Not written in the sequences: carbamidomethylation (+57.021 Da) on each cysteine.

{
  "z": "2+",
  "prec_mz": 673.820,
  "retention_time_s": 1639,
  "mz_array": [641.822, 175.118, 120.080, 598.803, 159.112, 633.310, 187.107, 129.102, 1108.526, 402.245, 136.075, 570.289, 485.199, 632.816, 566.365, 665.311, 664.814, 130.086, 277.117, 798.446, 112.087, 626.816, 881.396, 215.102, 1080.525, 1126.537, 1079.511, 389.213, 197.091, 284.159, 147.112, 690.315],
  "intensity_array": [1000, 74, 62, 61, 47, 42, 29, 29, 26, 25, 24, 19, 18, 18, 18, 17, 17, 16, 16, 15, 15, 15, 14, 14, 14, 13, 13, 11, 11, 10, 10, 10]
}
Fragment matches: nothing assigned
Interpretation: not identified
Measured neutral mass: 1345.625 Da

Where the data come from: organism=Mus musculus. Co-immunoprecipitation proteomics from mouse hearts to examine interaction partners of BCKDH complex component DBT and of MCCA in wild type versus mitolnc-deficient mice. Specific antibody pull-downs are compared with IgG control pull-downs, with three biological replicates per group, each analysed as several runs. The sample: genotype: wild type; treatment: anti-DBT antibody pull-down. The peptides come from proteins digested with trypsin. MS2 spectra: HCD, acquired on Q Exactive.